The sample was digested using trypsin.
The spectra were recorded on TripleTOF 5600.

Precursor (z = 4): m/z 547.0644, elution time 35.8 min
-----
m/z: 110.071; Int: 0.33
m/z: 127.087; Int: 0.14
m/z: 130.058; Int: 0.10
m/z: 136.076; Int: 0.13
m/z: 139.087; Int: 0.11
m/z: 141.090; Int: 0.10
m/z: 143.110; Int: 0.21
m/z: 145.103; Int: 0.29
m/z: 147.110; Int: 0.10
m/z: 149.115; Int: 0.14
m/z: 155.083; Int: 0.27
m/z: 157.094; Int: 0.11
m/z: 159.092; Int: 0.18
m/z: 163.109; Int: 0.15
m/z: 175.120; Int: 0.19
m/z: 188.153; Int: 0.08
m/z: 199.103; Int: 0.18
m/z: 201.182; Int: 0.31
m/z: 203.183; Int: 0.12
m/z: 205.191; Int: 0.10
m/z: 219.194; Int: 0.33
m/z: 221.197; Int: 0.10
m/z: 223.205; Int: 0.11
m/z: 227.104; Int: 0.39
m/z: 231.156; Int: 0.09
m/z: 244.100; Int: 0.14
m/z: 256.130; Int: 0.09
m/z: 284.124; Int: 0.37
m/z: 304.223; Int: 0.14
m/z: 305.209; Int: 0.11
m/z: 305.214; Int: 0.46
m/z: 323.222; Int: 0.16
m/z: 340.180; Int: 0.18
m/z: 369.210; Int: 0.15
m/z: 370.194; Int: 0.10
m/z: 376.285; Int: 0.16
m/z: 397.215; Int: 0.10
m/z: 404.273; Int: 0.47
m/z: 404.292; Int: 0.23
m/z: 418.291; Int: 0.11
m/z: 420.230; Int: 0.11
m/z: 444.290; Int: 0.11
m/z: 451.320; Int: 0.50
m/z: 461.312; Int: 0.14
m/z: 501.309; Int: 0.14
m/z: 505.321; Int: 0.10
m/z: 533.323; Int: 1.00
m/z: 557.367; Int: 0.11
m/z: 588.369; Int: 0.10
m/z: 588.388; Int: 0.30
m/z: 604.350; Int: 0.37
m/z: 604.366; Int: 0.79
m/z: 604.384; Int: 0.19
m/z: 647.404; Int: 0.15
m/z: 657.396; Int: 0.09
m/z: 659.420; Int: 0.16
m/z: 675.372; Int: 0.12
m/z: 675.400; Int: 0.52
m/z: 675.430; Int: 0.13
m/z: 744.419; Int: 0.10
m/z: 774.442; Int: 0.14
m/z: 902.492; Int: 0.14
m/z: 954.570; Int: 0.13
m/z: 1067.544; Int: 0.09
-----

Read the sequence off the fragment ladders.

Precursor m/z = 547.0644, charge = 4+, neutral mass = 2184.228 Da.

Beginning at water plus a proton (19.018), read the y ions from the C-terminus:
y1 451.320: +432.302 = K(+304.21)
y2 588.369: +137.049 = H
y3 659.420: +71.051 = A
y4 774.442: +115.022 = D
y5 902.492: +128.050 = Q
MH+ minus the last y ion: 1282.74 = a gap (residues unknown)

b ladder from the N-terminus, baseline proton = 1.007:
b1 404.273: +403.266 = V with the terminal +304.21
b2 533.323: +129.050 = E
b3 604.366: +71.043 = A
b4 675.400: +71.034 = A

Between the cleavages of b 675.400 and y 902.492, by the precursor mass: 608.35 = a gap (residues unknown)

Reading, N- to C-terminus: [iTRAQ8plex]-VEAA[gap 608.35]QDAHK[iTRAQ8plex] (unresolved stretches are given as masses).

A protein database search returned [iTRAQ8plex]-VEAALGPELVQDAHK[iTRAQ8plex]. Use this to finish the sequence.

- LGPELV: calculated 608.353, observed 608.35
The whole peptide comes to 2184.236 Da, against 2184.228 measured.

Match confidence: confident
Peak annotations:
mz,ion
533.323,b2
604.366,b3
675.400,b4
451.320,y1
404.273,b1
305.214,whole tag
284.124,internal GPE
110.071,H immonium
659.420,y3
376.285,a1
647.404,a4
774.442,y4
902.492,y5
505.321,a2
588.369,y2
657.396,b4-H2O